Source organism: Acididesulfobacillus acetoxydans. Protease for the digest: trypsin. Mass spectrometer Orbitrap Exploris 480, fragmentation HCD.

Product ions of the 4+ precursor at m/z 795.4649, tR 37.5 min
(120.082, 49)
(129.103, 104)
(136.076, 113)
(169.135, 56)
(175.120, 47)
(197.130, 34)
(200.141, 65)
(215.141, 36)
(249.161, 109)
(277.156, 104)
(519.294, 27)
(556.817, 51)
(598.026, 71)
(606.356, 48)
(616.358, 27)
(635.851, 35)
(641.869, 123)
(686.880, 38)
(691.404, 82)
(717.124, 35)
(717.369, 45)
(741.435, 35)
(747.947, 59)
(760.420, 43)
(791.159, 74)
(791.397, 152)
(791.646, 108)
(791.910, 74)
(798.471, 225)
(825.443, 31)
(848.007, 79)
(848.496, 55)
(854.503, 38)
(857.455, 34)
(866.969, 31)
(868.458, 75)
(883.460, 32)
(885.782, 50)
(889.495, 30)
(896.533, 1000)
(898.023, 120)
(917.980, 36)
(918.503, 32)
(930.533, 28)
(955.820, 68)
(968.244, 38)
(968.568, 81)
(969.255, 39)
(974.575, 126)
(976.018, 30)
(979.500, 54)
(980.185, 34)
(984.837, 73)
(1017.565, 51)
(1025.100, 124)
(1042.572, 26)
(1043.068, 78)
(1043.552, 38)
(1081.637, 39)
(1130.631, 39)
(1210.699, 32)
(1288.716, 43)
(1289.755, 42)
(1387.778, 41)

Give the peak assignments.
* 175.120 = y1 +R
* 556.817 = y10^2
* 606.356 = y11^2 +V
* 641.869 = y12^2 +A
* 691.404 = y13^2 +V
* 747.947 = y14^2 +L
* 798.471 = y15^2 +T
* 848.007 = y16^2 +V
* 896.533 = y17^2 +P
* 598.026 = y17^3
* 974.575 = y19^2 +GV
* 1025.100 = y20^2 +T
* 1081.637 = y21^2 +L
* 930.533 = y26^3
* 968.244 = y27^3 +I
* 277.156 = b2 +LY
* 889.495 = b7
* 1017.565 = b8 +Q
* 1130.631 = b9 +L
* 616.358 = b10^2 +T
* 1288.716 = b11 +G
* 1387.778 = b12 +V
* 519.294 = y9-18^2
* 635.851 = b11-18^2
* 249.161 = a2
* 169.135 = int(VP-28)
* 197.130 = int(VP)
* 215.141 = int(LT)
* 136.076 = Imm-Y

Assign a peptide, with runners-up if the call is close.
LYIEKIEQLTGVPVTLVAVGPGREQTIVR
Chance of being right: 99%

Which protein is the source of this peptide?
Adenylosuccinate synthetase (purA, A0A8S0WE23), residues 395 to 423.

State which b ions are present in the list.
b2, b7, b8, b9, b10, b11 and b12.

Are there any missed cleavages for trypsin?
Number missed: 2, directly after K5 and R23.

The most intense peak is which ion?
At m/z 896.533: y17^2, corresponding to the last 17 residues (PVTLVAVGPGREQTIVR), charge 2+.